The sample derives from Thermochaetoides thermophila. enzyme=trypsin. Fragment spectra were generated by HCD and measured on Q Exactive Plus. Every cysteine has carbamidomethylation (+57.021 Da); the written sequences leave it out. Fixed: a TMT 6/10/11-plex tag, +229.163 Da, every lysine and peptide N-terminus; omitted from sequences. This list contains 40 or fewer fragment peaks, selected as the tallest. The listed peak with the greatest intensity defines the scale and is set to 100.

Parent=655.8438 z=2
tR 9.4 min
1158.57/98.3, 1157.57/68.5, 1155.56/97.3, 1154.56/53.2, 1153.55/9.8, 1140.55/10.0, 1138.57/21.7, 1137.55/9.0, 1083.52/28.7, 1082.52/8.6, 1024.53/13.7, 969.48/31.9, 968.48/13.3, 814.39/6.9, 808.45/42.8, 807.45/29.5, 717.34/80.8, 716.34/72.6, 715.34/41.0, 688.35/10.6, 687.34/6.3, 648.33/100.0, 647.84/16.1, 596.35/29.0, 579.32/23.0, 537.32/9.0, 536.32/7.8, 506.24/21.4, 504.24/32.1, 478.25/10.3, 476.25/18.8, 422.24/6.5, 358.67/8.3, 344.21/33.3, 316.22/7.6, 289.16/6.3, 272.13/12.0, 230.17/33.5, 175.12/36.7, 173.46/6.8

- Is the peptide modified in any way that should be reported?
  The answer is no.

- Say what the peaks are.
  715.34	b4
175.12	y1
230.17	tag ion
344.21	b1
504.24	b2
807.45	y7
596.35	y5
579.32	y5-NH3
476.25	a2
272.13	y2-NH3
316.22	a1
422.24	internal NPPI
289.16	y2
687.34	a4

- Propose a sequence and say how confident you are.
  NCPNPPINR
Match confidence: firm, 99%

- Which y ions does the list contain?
  y1, y2, y5 and y7.

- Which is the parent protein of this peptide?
  CCHC-type domain-containing protein (CTHT_0047210, G0S9U5, Chaetomium thermophilum), residues 53 to 61.

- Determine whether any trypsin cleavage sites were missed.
  It has none.